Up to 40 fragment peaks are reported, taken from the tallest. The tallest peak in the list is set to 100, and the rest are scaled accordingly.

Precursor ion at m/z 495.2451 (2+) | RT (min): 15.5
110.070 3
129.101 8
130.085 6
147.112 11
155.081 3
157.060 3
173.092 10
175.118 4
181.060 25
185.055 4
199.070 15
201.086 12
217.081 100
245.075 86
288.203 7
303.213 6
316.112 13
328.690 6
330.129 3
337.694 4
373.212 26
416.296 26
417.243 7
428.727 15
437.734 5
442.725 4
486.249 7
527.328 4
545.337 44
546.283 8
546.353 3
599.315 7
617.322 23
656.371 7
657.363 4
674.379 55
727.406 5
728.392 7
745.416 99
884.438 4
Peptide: EDAEERLK [60%]; EDAERELK [10%]
Fragment assignments, taking the likeliest candidate: y1-H2O 129.10; y1-NH3 130.09; y1 147.11; internal AE-CO 173.09; internal AE 201.09; a2 217.08; b2 245.08; b3 316.11; y5-H2O++ 328.69; internal AEE 330.13; y5++ 337.69; y6++ 373.21; y3 416.30; y4-H2O 527.33; y4 545.34; y5-H2O 656.37; y5 674.38; y6-H2O 727.41; y6-NH3 728.39; y6 745.42

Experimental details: The sample is from Homo sapiens. enzyme=trypsin. Acquisition: HCD on Orbitrap Exploris 480.